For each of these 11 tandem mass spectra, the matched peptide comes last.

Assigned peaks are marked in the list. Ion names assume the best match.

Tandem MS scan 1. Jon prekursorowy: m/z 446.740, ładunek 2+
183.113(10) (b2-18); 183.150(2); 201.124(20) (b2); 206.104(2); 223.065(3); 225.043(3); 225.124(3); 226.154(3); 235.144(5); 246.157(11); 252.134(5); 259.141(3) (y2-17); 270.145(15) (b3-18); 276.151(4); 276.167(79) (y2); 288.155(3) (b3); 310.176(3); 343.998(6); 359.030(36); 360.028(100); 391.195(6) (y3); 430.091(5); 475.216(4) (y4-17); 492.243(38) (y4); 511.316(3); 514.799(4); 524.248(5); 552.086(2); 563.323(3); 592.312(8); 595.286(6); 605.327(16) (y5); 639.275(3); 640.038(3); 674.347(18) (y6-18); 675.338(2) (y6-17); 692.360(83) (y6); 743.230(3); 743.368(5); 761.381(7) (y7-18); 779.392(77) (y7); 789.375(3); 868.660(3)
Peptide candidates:
1. LSSITDTR, secure
Calculated mass: 891.4662 Da
Explained intensity: 61%
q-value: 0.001

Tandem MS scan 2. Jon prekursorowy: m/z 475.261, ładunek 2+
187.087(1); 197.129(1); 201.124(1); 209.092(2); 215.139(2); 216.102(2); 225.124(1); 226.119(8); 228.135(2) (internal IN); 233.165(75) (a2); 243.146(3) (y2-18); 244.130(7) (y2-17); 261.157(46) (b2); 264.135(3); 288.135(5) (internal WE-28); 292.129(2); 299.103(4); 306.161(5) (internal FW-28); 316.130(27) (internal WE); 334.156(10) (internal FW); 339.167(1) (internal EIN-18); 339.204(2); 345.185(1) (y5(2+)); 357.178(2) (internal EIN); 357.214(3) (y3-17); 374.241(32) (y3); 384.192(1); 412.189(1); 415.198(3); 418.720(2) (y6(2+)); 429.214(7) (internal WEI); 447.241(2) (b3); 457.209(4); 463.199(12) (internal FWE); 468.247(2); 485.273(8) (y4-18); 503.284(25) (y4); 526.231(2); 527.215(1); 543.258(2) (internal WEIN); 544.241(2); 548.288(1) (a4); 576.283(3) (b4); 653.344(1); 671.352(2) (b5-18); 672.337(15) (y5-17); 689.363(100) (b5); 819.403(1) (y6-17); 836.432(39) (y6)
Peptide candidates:
1. LFWEINK, secure
Calculated mass: 948.5069 Da
Explained intensity: 90%
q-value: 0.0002

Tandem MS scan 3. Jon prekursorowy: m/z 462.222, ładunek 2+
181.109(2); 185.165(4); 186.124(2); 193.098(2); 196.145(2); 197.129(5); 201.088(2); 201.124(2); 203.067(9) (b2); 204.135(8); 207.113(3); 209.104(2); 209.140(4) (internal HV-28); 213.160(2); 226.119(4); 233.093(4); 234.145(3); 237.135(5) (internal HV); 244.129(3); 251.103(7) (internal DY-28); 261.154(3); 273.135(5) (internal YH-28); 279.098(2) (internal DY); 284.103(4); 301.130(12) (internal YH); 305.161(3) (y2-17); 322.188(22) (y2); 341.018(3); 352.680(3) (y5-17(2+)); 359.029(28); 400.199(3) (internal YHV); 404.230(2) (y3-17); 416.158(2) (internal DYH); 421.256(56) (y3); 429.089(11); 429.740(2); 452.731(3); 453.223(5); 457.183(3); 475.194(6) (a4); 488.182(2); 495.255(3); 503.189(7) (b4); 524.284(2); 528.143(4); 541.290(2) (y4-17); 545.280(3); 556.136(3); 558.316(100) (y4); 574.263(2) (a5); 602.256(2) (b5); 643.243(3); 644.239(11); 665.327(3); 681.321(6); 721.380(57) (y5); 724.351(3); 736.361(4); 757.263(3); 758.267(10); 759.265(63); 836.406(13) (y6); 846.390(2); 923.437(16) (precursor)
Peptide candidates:
1. SDYHVFR, secure
Calculated mass: 922.4297 Da
Explained intensity: 59%
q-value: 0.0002

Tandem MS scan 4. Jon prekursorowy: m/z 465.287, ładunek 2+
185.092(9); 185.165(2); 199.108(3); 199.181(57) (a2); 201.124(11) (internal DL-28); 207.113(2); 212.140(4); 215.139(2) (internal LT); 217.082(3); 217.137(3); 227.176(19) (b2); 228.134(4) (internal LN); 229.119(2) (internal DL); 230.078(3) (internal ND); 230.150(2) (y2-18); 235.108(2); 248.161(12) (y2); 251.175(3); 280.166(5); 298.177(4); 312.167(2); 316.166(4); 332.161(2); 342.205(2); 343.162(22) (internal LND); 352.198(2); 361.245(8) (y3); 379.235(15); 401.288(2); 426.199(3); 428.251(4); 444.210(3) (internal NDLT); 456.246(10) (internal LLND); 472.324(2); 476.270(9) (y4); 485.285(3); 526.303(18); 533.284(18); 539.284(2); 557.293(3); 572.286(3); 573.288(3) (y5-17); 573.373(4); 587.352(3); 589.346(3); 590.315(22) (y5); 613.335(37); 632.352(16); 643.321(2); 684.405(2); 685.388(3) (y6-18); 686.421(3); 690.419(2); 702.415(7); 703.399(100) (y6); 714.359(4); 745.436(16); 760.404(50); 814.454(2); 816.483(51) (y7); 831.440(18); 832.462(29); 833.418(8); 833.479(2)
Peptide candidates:
1. ILLNDLTK, secure
Calculated mass: 928.5593 Da
Explained intensity: 51%
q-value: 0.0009

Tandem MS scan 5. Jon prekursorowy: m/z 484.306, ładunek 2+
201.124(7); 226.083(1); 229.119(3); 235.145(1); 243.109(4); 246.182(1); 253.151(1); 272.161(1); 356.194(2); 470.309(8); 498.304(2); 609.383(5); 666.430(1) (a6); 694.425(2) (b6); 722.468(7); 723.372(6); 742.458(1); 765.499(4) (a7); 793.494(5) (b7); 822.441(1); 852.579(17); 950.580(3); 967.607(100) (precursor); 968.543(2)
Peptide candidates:
1. RLPVLDVR, probable
Calculated mass: 966.5974 Da
Explained intensity: 60%
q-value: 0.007

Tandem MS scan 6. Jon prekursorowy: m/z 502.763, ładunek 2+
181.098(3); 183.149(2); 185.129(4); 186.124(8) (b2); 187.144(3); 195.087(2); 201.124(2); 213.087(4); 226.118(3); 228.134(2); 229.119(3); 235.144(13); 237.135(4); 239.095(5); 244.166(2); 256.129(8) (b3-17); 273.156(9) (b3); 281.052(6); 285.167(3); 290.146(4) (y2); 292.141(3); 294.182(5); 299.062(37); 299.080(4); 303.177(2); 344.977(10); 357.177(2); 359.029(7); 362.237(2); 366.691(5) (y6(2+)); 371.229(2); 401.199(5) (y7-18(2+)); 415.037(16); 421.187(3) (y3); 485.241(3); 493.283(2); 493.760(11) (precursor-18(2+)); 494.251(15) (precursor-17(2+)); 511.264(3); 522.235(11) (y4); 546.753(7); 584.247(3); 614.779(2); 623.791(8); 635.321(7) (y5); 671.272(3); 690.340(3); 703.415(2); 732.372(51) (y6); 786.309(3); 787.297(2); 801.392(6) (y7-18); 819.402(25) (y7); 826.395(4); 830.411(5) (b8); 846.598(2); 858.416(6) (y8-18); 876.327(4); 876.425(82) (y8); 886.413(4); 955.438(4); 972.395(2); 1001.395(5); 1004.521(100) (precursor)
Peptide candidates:
1. KGSPLTMDR, secure
Calculated mass: 1003.5121 Da
Explained intensity: 62%
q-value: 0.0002

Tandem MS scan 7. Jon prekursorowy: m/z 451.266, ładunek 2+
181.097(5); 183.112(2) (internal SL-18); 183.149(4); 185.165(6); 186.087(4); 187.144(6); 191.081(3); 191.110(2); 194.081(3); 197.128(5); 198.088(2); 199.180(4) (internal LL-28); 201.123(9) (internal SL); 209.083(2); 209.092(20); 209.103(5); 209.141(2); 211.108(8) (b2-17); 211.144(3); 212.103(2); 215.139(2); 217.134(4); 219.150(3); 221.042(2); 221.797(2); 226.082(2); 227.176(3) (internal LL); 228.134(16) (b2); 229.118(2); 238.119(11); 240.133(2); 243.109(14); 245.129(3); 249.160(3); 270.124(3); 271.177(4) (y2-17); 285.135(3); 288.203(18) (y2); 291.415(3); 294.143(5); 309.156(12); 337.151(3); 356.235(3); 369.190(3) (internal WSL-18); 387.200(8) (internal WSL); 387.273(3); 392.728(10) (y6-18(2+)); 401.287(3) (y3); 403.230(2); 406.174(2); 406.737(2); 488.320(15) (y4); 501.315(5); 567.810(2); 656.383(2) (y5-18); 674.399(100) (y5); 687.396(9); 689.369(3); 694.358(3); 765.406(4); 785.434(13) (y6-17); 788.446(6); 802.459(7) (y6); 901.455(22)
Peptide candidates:
1. VQWSLLR, secure
Calculated mass: 900.5181 Da
Explained intensity: 51%
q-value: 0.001

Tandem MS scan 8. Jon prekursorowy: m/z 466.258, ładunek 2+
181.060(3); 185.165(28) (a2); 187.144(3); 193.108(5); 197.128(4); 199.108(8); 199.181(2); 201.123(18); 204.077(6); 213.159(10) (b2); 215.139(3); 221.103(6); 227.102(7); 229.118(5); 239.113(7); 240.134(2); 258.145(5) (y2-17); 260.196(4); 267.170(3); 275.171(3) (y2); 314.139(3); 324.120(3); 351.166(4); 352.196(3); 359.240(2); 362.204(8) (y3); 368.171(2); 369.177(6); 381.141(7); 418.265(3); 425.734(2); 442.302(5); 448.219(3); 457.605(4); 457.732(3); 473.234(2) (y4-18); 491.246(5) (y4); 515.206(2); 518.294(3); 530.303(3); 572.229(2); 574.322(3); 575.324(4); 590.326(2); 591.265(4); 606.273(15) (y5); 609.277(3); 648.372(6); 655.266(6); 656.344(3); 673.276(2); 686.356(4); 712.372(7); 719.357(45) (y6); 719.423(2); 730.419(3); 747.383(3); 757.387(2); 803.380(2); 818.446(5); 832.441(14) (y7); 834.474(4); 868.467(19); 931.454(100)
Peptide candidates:
1. VLLDESQK, secure
Calculated mass: 930.5022 Da
Explained intensity: 29%
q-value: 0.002

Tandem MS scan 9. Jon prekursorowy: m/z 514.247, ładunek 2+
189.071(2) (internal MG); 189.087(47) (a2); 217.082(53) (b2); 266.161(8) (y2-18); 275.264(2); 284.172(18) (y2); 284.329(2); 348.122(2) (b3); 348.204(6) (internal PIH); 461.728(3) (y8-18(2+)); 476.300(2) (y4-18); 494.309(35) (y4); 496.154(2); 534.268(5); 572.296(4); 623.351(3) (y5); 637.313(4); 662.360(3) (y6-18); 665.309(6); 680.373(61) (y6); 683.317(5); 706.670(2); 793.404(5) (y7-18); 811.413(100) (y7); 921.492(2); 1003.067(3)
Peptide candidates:
1. SEMGEPIHK, secure
Calculated mass: 1026.4804 Da
Explained intensity: 90%
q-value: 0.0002

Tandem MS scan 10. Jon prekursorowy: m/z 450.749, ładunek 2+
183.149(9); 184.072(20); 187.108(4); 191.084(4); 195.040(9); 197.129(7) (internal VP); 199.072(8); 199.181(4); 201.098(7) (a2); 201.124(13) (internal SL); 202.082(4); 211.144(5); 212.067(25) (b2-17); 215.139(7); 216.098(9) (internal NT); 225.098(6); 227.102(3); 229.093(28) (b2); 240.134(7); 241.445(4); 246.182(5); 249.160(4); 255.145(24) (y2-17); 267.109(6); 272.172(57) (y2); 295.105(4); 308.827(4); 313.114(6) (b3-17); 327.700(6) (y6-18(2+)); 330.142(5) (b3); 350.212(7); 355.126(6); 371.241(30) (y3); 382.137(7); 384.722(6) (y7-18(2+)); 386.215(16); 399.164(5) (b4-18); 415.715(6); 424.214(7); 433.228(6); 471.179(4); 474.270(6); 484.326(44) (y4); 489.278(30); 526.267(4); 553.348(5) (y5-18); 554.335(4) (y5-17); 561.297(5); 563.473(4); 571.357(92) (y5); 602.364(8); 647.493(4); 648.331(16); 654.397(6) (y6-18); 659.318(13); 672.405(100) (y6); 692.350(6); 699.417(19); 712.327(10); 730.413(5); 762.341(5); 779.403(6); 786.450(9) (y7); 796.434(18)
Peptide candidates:
1. NNTSLVPR, secure
Calculated mass: 899.4825 Da
Explained intensity: 59%
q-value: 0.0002

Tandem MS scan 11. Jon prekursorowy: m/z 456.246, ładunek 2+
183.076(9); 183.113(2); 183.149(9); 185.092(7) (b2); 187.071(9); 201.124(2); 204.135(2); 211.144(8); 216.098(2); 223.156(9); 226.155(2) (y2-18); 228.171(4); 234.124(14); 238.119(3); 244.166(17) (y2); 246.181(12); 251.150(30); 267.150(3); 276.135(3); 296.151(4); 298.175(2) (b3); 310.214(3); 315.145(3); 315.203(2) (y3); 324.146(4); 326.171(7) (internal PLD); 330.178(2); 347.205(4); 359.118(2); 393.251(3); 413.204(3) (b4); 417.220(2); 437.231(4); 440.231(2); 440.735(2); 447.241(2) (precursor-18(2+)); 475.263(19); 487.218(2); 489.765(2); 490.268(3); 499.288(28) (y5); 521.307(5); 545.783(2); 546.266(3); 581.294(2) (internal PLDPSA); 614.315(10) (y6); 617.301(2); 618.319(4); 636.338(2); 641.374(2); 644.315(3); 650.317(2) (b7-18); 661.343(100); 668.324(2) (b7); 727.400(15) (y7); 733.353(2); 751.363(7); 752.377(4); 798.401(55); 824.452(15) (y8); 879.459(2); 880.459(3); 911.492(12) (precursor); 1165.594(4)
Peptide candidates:
1. SPLDPSAPK, secure
Calculated mass: 910.4760 Da
Explained intensity: 25%
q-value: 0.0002

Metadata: The sample was obtained from Saccharomyces cerevisiae. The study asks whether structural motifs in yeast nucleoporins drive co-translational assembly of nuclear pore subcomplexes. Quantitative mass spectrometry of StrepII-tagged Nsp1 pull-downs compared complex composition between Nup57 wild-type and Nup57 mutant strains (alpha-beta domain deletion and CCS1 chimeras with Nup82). Proteins were proteolysed with trypsin. The instrument in this experiment was Orbitrap Fusion Lumos. Processing: isotope clusters collapsed and converted to charge 1; other peaks left as measured.